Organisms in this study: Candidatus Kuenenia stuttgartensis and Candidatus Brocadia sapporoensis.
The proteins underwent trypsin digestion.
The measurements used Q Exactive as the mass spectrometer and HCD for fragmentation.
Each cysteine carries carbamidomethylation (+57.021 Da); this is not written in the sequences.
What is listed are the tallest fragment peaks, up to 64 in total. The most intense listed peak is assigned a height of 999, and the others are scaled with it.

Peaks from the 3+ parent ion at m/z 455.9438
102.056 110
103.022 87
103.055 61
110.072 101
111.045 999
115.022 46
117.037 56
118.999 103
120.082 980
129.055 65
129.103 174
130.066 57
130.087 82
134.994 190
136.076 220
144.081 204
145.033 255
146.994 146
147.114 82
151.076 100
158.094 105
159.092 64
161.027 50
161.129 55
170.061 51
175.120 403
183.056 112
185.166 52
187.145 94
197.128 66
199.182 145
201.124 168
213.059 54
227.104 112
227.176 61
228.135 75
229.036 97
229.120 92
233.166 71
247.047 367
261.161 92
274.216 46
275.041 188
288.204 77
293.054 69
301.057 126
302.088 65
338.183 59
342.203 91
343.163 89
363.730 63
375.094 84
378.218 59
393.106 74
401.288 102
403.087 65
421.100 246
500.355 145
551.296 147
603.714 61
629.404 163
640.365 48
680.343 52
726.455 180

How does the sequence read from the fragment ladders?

With m/z 455.9438 and charge 3+, the precursor has a neutral mass of 1364.810 Da.

The y ladder begins at 19.018 (water plus a proton) and is read from the C-terminus:
y1 175.120: +156.102 = R
y2 288.204: +113.084 = L/I
y3 401.288: +113.084 = L/I
y4 500.355: +99.067 = V
y5 629.404: +129.049 = E
y6 726.455: +97.051 = P
Last y ion to MH+: 639.36 = residues not identified by this step

b series from the N-terminal end, starting value H+ (1.007):
b2 227.176: +226.169 = a mass that would fit L/I + L/I
b3 342.203: +115.027 = D
b ion 640.365: +298.162 = residues not identified by this step

Result: {226.169}D{298.162}PEVLLR, incomplete where a mass is shown. Mass does not tell L from I, so L stands for either.

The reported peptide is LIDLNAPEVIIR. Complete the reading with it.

- LI: calculated 226.168, observed 226.169
- LNA: calculated 298.164, observed 298.162
The peptide's calculated mass is 1364.803 Da.

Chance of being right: 99%
Labelled peaks:
175.120: y(1)
288.204: y(2)
401.288: y(3)
500.355: y(4)
629.404: y(5)
726.455: y(6)
363.730: y(6)++
227.176: b(2)
342.203: b(3)
640.365: b(6)
158.094: y(1)-NH3
199.182: a(2)
102.056: imm E